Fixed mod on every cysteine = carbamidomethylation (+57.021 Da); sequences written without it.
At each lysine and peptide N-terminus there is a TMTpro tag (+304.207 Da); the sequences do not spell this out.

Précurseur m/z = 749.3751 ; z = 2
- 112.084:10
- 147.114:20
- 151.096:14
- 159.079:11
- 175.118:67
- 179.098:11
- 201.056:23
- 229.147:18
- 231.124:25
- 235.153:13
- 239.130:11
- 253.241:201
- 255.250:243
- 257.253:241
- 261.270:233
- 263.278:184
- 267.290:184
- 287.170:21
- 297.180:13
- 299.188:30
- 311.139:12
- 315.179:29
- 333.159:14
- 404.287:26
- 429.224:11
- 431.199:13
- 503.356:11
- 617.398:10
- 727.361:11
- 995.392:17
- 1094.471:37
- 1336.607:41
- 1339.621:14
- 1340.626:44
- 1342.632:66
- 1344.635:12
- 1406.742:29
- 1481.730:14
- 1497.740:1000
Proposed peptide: VVNTQMCGER [90%]
Molecular formula: C54[13C]7H105N17[15N]2O20S2
Precursor error: -2.9 ppm
Bond coverage: 4 of 9
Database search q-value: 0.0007
Order not shown by the fragments: T4-E9
Annotation:
m/z 175.118: y1
m/z 404.287: b1
m/z 503.356: b2
m/z 617.398: b3
m/z 995.392: y8
m/z 1094.471: y9

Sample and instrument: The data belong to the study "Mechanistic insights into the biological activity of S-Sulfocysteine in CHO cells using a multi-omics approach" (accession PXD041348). Taxon: Cricetulus griseus. Enzyme: trypsin. Instrument | timsTOF Pro.